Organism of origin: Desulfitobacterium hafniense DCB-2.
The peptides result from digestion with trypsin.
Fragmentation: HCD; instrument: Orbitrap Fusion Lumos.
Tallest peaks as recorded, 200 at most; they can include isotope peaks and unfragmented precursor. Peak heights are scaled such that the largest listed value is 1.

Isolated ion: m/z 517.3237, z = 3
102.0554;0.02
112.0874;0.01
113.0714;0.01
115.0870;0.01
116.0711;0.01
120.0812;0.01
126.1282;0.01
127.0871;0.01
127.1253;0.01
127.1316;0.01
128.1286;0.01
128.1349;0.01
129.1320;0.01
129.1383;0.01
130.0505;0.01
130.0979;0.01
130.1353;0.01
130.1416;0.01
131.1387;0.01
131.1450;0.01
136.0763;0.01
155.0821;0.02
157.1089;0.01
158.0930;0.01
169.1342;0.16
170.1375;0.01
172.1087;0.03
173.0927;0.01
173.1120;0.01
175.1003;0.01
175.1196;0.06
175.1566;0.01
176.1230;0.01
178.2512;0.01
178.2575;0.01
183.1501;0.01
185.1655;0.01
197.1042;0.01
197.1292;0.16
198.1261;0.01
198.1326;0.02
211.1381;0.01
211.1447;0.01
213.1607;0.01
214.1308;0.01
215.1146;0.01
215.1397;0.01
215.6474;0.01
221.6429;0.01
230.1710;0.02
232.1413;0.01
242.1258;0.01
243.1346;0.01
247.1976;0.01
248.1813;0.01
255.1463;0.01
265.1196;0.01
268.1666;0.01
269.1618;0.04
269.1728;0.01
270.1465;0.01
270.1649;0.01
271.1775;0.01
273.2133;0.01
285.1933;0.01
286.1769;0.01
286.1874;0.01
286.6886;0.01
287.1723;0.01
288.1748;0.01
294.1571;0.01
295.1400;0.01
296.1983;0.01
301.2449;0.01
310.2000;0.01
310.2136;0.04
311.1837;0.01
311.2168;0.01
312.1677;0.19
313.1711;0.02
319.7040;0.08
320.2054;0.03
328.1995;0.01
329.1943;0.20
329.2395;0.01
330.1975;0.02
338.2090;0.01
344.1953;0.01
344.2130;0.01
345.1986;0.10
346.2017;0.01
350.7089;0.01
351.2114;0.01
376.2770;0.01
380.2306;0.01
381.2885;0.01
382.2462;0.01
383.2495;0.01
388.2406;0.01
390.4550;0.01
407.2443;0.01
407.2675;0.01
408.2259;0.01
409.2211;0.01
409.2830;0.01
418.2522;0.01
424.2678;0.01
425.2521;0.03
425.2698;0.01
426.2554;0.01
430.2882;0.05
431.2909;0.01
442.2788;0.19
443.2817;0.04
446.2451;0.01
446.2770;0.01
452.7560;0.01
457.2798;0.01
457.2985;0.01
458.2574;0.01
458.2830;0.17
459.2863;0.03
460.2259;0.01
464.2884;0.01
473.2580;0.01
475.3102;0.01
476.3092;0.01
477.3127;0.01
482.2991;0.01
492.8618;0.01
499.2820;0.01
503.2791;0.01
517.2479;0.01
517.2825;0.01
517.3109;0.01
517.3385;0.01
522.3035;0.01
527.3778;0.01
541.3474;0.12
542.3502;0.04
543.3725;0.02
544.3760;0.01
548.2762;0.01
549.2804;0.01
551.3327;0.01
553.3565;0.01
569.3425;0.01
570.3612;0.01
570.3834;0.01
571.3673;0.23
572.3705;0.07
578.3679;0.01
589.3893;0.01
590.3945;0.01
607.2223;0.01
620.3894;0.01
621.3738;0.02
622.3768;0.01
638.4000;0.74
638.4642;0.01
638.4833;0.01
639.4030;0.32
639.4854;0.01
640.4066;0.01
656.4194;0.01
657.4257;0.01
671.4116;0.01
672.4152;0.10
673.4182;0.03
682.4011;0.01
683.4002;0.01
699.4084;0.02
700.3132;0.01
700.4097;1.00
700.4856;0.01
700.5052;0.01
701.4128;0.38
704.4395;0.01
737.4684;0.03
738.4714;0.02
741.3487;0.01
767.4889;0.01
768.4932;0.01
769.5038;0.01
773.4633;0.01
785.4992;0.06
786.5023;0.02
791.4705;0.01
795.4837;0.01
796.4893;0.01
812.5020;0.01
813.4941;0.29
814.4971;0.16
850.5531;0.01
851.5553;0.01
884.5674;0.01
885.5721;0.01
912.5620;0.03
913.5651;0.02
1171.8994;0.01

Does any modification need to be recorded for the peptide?
Yes. Modification list: a TMT 6/10/11-plex tag on the N-terminus.

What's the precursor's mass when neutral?
1548.949 Da, from (m/z − 1.00728) × 3.

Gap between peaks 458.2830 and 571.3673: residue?
The residue mass of leucine or isoleucine (L/I) is 113.0841, which matches the gap of 113.0843.

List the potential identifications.
(tmt)-DILEIVPVLPGR 99%

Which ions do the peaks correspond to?
y1 +R (175.1196); y2 +G (232.1413); y3 +P (329.1943); y4 +L (442.2788); y4++ (221.6429); y5 +V (541.3474); y5++ (271.1775); y6 +P (638.4000); y6++ (319.7040); y7 +V (737.4684); y8 +I (850.5531); b1 +(tmt)-D (345.1986); b2 +I (458.2830); b3 +L (571.3673); b4 +E (700.4097); b5 +I (813.4941); b6 +V (912.5620); y1-H2O (157.1089); y1-NH3 (158.0930); y2-H2O (214.1308); y2-NH3 (215.1146); y3-H2O (311.1837); y3-NH3 (312.1677); y4-H2O (424.2678); y4-NH3 (425.2521); y6-NH3 (621.3738); b3-H2O (553.3565); b4-H2O (682.4011); b5-H2O (795.4837); a2 (430.2882); a3 (543.3725); a4 (672.4152); a5 (785.4992); a6 (884.5674); int. PG-CO (127.0871); int. PG (155.0821); int. VP-CO (169.1342); int. LP-CO (183.1501); int. IV-CO (185.1655); int. VP (197.1292); int. LP (211.1447); int. IV (213.1607); int. LE-CO (215.1397); int. LE (243.1346); int. LPG (268.1666); int. VPV (296.1983); int. IVP (310.2136); int. PVLP (407.2675); int. IVPV (409.2830); int. PVLPG (464.2884); imm. E (102.0554); imm. R-NH3 (112.0874); whole tag (230.1710); reporter (126.1282); reporter (127.1253); reporter (127.1316); reporter (128.1286); reporter (128.1349); reporter (129.1320); reporter (129.1383); reporter (130.1353); reporter (130.1416); reporter (131.1387); reporter (131.1450); int. VP-CO 13C (170.1375); y1 13C (176.1230); int. VP 13C (198.1326); int. IVP 13C (311.2168); y3-NH3 13C (313.1711); y6++ 13C (320.2054); y3 13C (330.1975); b1 13C (346.2017); y4-H2O 13C (425.2698); y4-NH3 13C (426.2554); a2 13C (431.2909); y4 13C (443.2817); b2 13C (459.2863); y5 13C (542.3502); a3 13C (544.3760); b3 13C (572.3705); y6-NH3 13C (622.3768); y6 13C (639.4030); y6 13C2 (640.4066); a4 13C (673.4182); b4-H2O 13C (683.4002); b4 13C (701.4128); y7 13C (738.4714); a5 13C (786.5023); b5-H2O 13C (796.4893); b5 13C (814.4971); y8 13C (851.5553); a6 13C (885.5721); b6 13C (913.5651)

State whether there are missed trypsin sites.
None.